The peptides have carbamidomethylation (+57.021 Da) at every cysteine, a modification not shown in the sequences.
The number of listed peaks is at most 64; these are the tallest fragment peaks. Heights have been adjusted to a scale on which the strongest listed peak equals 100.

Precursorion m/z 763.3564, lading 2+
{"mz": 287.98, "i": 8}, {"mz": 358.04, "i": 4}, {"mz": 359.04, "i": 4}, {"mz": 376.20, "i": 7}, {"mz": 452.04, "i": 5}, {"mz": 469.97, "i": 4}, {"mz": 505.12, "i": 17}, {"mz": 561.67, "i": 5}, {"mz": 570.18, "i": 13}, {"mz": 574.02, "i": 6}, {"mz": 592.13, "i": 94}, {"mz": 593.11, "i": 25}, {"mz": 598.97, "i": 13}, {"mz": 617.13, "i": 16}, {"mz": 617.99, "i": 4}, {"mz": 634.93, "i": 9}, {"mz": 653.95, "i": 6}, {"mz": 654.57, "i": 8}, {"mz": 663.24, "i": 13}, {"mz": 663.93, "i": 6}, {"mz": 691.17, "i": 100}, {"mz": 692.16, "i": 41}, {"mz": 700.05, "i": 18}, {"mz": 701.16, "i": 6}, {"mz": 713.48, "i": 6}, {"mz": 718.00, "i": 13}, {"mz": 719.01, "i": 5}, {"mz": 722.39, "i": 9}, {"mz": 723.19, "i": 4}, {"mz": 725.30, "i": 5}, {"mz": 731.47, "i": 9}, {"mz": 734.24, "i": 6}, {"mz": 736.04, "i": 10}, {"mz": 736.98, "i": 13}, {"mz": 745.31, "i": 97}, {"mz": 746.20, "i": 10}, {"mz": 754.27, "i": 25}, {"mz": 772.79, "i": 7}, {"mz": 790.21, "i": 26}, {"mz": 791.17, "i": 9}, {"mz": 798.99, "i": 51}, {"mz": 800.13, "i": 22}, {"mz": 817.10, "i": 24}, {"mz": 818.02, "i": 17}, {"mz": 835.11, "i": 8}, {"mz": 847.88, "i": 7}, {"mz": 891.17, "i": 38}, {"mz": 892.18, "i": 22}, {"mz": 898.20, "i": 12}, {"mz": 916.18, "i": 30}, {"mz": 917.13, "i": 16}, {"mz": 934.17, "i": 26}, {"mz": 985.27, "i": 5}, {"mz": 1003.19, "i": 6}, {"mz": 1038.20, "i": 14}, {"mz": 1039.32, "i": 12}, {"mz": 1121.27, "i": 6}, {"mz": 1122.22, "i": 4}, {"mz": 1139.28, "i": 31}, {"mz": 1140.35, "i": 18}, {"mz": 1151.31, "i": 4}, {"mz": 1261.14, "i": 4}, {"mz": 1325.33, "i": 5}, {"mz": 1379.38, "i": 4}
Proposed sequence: EAGETM[Oxidation]TVVSEQTK (0.99)
Modifications: oxidation on M6; Chemical formula: C61H104N16O27S; Mass error: +0.3 ppm; Intensity explained: 64%; Protein: Cytosolic triosephosphate isomerase (KP509_34G073300, A0A8T2QML5); Measured neutral mass: 1524.698 Da; Residues whose order the peaks leave open: E1-A2, G3-E4, Q12-K14
Marked peaks:
- 358.04: y3-H2O
- 376.20: y3
- 469.97: b5-H2O
- 505.12: y4
- 570.18: y10++
- 574.02: y5-H2O
- 592.13: y5
- 593.11: y5 isotope
- 617.13: b6-H2O
- 617.99: b6-H2O isotope
- 634.93: b6
- 663.24: y12++
- 691.17: y6
- 692.16: y6 isotope
- 718.00: b7-H2O
- 719.01: b7-H2O isotope
- 736.04: b7
- 754.27: precursor-H2O++
- 790.21: y7
- 791.17: y7 isotope
- 817.10: b8-H2O
- 835.11: b8
- 891.17: y8
- 892.18: y8 isotope
- 916.18: b9-H2O
- 917.13: b9-H2O isotope
- 934.17: b9
- 1003.19: b10-H2O
- 1038.20: y9
- 1121.27: y10-H2O
- 1122.22: y10-H2O isotope
- 1139.28: y10
- 1140.35: y10 isotope
- 1325.33: y12

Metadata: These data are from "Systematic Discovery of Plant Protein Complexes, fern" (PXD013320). Sample: Ceratopteris richardii. Experimental condition: run type: fraction series; material: frond extract; extract: native extract, size exclusion chromatography. Protease: trypsin. Instrument: Orbitrap Fusion. Fragment masses are of low resolution, good to about 0.5 m/z.